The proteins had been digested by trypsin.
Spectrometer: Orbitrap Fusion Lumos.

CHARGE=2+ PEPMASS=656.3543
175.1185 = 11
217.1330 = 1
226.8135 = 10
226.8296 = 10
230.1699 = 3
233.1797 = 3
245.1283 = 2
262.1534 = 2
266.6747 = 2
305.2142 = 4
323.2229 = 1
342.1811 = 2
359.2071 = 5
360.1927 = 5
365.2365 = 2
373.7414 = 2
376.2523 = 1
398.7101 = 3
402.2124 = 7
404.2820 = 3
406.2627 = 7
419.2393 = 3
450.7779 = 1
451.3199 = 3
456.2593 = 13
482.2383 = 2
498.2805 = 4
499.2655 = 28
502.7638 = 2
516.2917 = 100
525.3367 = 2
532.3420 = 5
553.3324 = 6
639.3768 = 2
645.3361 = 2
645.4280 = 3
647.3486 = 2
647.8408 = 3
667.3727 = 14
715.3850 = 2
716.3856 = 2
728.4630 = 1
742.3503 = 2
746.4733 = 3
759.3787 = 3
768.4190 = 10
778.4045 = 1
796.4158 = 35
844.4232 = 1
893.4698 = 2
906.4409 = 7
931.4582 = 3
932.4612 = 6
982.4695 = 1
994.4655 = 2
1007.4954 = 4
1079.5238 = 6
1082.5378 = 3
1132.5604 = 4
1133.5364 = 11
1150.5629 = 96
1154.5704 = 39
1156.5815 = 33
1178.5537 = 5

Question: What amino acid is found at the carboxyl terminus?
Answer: Residue: arginine (R).

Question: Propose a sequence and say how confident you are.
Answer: (tmtpro)-TFNEPPFR
Conf.: high

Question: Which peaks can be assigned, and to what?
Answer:
175.12 y1
217.13 internal-PF-CO
245.13 internal-PF
305.21 cleaved tag
342.18 internal-PPF
402.21 y3-NH3
406.26 b1
419.24 y3
498.28 y4-H2O
499.27 y4-NH3
516.29 y4
525.34 a2
553.33 b2
639.38 a3
645.34 y5
647.35 prec-H2O(2+)
647.84 prec-NH3(2+)
667.37 b3
742.35 y6-NH3
759.38 y6
768.42 a4
778.40 b4-H2O
796.42 b4
893.47 b5
906.44 y7

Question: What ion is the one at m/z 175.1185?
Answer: m/z 175.1185 corresponds to y1, i.e. the last residue (R), charge 1+.

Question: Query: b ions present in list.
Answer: b1, b2, b3, b4 and b5.

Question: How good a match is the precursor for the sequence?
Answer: Calculated m/z: 656.3545; error: -0.3 ppm.